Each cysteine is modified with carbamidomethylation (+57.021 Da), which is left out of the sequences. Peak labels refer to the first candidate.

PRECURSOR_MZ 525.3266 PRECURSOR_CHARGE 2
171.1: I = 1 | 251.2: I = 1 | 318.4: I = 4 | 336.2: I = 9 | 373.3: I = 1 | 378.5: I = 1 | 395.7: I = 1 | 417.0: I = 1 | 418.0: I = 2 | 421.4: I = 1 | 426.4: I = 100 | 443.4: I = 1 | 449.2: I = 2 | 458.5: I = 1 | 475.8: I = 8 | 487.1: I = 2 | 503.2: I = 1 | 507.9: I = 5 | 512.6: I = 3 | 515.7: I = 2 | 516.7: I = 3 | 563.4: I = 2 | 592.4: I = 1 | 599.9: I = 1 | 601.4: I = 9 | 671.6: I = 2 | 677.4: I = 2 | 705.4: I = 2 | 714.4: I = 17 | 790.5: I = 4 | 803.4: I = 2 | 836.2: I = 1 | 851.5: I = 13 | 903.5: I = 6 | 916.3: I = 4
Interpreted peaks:
y5: 601.4
y6 +L: 714.4
y7 +H: 851.5
y7^2+: 426.4
y8^2+ +V: 475.8
b3 +VVH: 336.2
b5 +LN: 563.4
b6 +N: 677.4
b7 +I: 790.5
b8 +L: 903.5
b3-H2O: 318.4
Ranking:
1. VVHLNNILK: 99%
Modified residues: none; Chemical formula: C48H84N14O12; Bonds covered: 8 of 8; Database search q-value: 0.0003; Source protein: EF-hand domain-containing protein (OsJ_21706, B9FTS9); Protein's organism: Oryza sativa; Precursor neutral mass: 1048.639 Da

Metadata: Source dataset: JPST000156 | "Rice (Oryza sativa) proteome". Organism(s): Oryza sativa. Sample conditions: material: undifferentiated cultured cells; extract: tryptic digest. The protease here was trypsin. Instrument used: LTQ Orbitrap. Fragments were measured at unit resolution, so match them within 0.5 m/z.